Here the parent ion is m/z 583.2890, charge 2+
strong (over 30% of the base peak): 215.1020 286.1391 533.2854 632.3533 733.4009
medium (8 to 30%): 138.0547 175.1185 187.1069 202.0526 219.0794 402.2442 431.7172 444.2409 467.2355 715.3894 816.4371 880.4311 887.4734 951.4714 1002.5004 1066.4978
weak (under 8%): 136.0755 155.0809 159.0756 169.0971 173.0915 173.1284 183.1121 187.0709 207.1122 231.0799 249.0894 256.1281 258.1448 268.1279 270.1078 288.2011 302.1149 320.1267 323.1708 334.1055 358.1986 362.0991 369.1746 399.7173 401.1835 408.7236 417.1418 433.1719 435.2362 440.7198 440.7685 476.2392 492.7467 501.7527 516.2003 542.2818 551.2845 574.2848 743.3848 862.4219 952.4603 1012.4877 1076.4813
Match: VDAM[+15.9949]TVMNIR
ID confidence: confident, 99%
PTMs: oxidation on M4; Molecular formula: C47H84N14O16S2; Calculated mass: 1164.5631 Da; Error: +0.3 ppm; Matched intensity: 82%; Order taken from the database: none
Labelled peaks: 175.12 [y1], 288.20 [y2], 402.24 [y3], 533.29 [y4], 632.35 [y5], 733.40 [y6], 880.43 [y7], 440.72 [y7++], 951.47 [y8], 476.24 [y8++], 1066.50 [y9], 215.10 [b2], 286.14 [b3], 433.17 [b4], 715.39 [y6-H2O], 358.20 [y6-H2O++], 816.44 [y7-CH4SO], 862.42 [y7-H2O], 408.72 [y7-CH4SO++], 431.72 [y7-H2O++], 887.47 [y8-CH4SO], 444.24 [y8-CH4SO++], 467.24 [y8-H2O++], 1002.50 [y9-CH4SO], 268.13 [b3-H2O], 369.17 [b4-CH4SO], 187.11 [a2], 258.14 [a3], 551.28 [parent-CH4SO++], 574.28 [parent-H2O++], 159.08 [internal-DA-CO], 187.07 [internal-DA], 219.08 [internal-AM[+15.9949]], 231.08 [internal-M[+15.9949]T-H2O], 249.09 [internal-M[+15.9949]T], 302.11 [internal-AM[+15.9949]T-H2O], 320.13 [internal-AM[+15.9949]T], 334.11 [internal-DAM[+15.9949]]

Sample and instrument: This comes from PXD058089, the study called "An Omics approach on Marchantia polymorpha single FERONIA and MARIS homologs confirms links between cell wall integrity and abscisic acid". The biological source of the sample is Marchantia polymorpha. Conditions of this sample: run type: fraction series; material: thallus with rhizoids; pooled conditions: Tak-1, Tak-2, Mpfer-1, Mpmri-1; extract: strong cation exchange fractionation; fraction: SCX fraction 5. Protease used: trypsin. Instrument and fragmentation method: Q Exactive Plus, HCD.